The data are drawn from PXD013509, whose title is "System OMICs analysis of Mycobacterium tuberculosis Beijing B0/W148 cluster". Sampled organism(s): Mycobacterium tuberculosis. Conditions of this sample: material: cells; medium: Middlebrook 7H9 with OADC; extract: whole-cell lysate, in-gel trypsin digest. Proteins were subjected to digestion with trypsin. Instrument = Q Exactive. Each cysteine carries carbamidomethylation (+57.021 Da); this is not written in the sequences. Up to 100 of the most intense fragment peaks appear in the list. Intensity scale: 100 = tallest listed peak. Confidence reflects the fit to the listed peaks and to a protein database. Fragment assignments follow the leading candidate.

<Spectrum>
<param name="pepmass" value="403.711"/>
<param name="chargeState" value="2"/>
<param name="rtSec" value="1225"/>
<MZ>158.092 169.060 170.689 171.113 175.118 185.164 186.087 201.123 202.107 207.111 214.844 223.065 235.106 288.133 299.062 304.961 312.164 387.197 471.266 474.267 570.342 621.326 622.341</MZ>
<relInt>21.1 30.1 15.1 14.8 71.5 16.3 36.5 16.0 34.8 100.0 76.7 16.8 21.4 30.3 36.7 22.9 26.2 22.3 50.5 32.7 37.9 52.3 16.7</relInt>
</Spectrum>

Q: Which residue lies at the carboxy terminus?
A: R (arginine).

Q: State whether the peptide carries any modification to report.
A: No reportable modification.

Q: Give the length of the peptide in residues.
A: 7 residues long.

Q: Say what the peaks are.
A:
158.092 → a2
169.060 → b2-NH3
175.118 → y1
186.087 → b2
474.267 → y4
621.326 → y5

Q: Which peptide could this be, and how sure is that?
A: ANFAVER
P(correct): 90%
Other contenders: nothing close

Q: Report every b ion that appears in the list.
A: b2.

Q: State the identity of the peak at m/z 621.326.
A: m/z 621.326 is y5: the last 5 residues (FAVER), charge 1+.

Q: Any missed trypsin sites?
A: There are none.